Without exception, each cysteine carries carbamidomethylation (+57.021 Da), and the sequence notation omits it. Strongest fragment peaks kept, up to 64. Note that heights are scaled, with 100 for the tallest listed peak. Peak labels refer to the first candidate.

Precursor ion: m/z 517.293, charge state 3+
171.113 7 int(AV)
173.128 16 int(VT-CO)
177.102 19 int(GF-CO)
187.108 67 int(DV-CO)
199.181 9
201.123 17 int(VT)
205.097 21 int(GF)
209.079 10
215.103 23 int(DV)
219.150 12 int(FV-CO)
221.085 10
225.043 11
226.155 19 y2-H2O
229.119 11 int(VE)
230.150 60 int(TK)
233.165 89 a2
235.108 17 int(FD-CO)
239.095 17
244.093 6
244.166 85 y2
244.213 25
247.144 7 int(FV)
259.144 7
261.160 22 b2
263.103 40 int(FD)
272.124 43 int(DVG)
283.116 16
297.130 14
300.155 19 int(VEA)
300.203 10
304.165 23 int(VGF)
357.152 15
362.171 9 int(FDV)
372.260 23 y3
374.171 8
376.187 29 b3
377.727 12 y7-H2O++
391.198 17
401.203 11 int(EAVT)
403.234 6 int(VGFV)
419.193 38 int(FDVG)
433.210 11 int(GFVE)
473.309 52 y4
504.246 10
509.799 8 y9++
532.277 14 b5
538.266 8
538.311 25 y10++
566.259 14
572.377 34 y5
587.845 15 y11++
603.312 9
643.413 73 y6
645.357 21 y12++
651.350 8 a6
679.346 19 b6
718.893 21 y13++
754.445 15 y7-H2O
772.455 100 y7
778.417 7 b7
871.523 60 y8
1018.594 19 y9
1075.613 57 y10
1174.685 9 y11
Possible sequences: {"IFDVGFVEAVTKPK": 0.99}
Mods: none; Backbone bonds with an ion: 12 of 13; Observed mass: 1548.857 Da

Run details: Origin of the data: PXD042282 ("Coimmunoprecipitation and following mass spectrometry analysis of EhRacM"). Sample origin: Entamoeba histolytica HM-1:IMSS. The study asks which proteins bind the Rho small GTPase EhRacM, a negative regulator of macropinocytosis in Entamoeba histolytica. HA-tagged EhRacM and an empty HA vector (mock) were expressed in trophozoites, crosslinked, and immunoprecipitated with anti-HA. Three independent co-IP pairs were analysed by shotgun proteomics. Conditions of this sample: strain: HM-1:IMSS; material: trophozoites; genotype: HA-EhRacM overexpression; treatment: DSP crosslinking; medium: BIS medium; extract: anti-HA co-immunoprecipitation eluate. Proteolysis: trypsin. MS instrument: Orbitrap Fusion Lumos.